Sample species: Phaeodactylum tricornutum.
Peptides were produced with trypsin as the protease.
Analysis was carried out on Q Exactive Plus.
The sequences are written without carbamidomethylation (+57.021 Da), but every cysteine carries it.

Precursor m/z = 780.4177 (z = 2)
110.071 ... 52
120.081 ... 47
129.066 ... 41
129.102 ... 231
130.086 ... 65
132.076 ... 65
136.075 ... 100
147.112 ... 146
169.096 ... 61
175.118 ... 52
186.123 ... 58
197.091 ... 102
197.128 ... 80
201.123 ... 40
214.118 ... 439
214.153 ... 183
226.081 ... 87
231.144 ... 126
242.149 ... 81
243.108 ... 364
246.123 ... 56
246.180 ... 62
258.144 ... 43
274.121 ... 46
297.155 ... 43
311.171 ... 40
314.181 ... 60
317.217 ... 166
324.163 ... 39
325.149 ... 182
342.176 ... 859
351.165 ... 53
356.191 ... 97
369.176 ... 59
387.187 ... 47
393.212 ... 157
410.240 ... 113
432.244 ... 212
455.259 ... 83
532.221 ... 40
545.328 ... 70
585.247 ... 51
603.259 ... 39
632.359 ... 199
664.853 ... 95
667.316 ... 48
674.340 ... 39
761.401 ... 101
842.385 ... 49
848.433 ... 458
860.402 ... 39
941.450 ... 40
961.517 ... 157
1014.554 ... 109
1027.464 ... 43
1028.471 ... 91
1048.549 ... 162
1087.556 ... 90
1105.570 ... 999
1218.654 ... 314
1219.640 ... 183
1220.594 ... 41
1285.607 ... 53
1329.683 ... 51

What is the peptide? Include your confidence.
VNQIGSISESIDAVK
Conf.: 99%

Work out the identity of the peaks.
y_11 = 1105.570, b_3 = 342.176, y_8 = 848.433, b_2 = 214.118, internal NQ = 243.108, y_12 = 1218.654, y_1-H2O = 129.102, y_4 = 432.244, y_6 = 632.359, internal QI-CO = 214.153, b_3-NH3 = 325.149, y_3 = 317.217, y_10 = 1048.549, y_9 = 961.517, y_1 = 147.112, b_2-NH3 = 197.091, y_7 = 761.401, internal NQI = 356.191, y_13-H2O++ = 664.853, y_11-H2O = 1087.556, b_4 = 455.259, internal QI = 242.149, y_5 = 545.328, y_1-NH3 = 130.086, y_2 = 246.180, a_3 = 314.181, a_2 = 186.123, y_13-NH3 = 1329.683, internal SIDA = 387.187, internal IGS = 258.144, internal SI = 201.123, b_3-H2O = 324.163

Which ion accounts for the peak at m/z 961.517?
m/z 961.517 = y_9; the last 9 residues (ISESIDAVK), charge 1+.